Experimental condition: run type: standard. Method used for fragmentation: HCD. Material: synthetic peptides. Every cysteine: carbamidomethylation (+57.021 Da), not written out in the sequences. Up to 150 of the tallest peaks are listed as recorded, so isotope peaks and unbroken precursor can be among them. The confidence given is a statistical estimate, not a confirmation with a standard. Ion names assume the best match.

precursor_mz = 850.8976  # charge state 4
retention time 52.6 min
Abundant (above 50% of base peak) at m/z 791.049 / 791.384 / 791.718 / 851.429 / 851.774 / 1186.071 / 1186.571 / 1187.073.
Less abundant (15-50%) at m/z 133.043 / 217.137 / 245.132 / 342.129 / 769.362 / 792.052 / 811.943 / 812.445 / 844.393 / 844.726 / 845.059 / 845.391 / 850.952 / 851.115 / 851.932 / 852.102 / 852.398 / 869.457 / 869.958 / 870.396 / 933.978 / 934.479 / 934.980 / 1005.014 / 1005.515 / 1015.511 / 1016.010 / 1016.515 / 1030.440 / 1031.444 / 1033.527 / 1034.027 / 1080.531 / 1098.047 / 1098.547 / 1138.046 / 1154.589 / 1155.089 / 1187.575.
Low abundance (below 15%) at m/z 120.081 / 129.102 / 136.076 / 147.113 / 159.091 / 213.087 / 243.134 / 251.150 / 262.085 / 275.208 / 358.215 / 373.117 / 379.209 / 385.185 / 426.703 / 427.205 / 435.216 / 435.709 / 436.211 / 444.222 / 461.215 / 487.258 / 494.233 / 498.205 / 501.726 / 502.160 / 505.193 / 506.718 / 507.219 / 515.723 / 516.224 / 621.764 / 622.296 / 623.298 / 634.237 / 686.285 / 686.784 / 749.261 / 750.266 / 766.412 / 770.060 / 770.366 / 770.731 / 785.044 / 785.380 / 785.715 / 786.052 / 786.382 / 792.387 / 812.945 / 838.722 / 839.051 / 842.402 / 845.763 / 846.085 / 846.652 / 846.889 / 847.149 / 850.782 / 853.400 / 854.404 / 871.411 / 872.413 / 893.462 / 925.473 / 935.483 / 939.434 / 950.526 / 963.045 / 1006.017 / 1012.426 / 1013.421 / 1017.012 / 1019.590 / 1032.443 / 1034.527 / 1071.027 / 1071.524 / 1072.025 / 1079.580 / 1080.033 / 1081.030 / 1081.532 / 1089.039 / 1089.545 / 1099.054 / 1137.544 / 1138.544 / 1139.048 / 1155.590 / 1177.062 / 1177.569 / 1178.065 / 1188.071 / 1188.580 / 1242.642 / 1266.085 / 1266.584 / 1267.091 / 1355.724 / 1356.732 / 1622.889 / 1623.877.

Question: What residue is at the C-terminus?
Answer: Lysine, symbol K.

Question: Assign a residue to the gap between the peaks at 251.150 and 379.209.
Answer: The residue mass of glutamine (Q) is 128.059, which matches the gap of 128.059.

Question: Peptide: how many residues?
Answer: Its length is 28 residues.

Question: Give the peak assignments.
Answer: 147.11 is y1; 275.21 is y2; 766.41 is y6; 950.53 is y8; 1079.58 is y9; 1242.64 is y10; 1355.72 is y11; 1622.89 is y14; 811.94 is y14²⁺; 869.46 is y15²⁺; 933.98 is y16²⁺; 1015.51 is y17²⁺; 1080.03 is y18²⁺; 1137.54 is y19²⁺; 1186.07 is y20²⁺; 791.05 is y20³⁺; 1266.09 is y21²⁺; 844.39 is y21³⁺; 251.15 is b2; 379.21 is b3; 494.23 is b4; 622.30 is b5; 769.36 is b6; 385.19 is b6²⁺; 435.71 is b7²⁺; 1030.44 is b8; 515.72 is b8²⁺; 621.76 is b10²⁺; 686.29 is b11²⁺; 129.10 is y1-H2O; 925.47 is y16-NH3²⁺; 1071.03 is y18-H2O²⁺; 1177.06 is y20-H2O²⁺; 426.70 is b7-H2O²⁺; 1012.43 is b8-H2O; 506.72 is b8-H2O²⁺; 213.09 is internal PD; 262.09 is internal TC; 342.13 is internal PDE; 373.12 is internal CPD; 502.16 is internal CPDE; 505.19 is internal PDEY; 634.24 is internal PDEYE; 749.26 is internal PDEYED; 120.08 is immonium F; 133.04 is immonium C(cam); 136.08 is immonium Y; 427.21 is b7-H2O²⁺+i; 436.21 is b7²⁺+i; 507.22 is b8-H2O²⁺+i; 516.22 is b8²⁺+i; 623.30 is b5+i; 686.78 is b11²⁺+i; 750.27 is internal PDEYED+i; 770.37 is b6+i; 791.38 is y20³⁺+i; 791.72 is y20³⁺+2i; 792.05 is y20³⁺+3i; 812.45 is y14²⁺+i; 812.95 is y14²⁺+2i; 844.73 is y21³⁺+i; 845.06 is y21³⁺+2i; 845.39 is y21³⁺+3i; 869.96 is y15²⁺+i; 934.48 is y16²⁺+i; 934.98 is y16²⁺+2i; 935.48 is y16²⁺+3i; 1013.42 is b8-H2O+i; 1016.01 is y17²⁺+i; 1016.52 is y17²⁺+2i; 1017.01 is y17²⁺+3i; 1031.44 is b8+i; 1032.44 is b8+2i; 1071.52 is y18-H2O²⁺+i; 1072.03 is y18-H2O²⁺+2i; 1080.53 is y18²⁺+i; 1081.03 is y18²⁺+2i; 1081.53 is y18²⁺+3i; 1138.05 is y19²⁺+i; 1138.54 is y19²⁺+2i; 1139.05 is y19²⁺+3i; 1177.57 is y20-H2O²⁺+i; 1178.07 is y20-H2O²⁺+2i; 1186.57 is y20²⁺+i; 1187.07 is y20²⁺+2i; 1187.58 is y20²⁺+3i; 1266.58 is y21²⁺+i; 1267.09 is y21²⁺+2i; 1356.73 is y11+i

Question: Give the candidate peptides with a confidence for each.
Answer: LHQDQFTCPDEYEDPAVLYEAIQSFEKK, probability 0.99

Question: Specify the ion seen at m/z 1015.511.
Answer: It is y17²⁺ at m/z 1015.511: the last 17 residues (YEDPAVLYEAIQSFEKK), charge 2+.

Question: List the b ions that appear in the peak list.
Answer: b2, b3, b4, b5, b6, b7, b8, b10 and b11.

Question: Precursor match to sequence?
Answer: The deviation from the calculated m/z of 850.8974 is +0.2 ppm.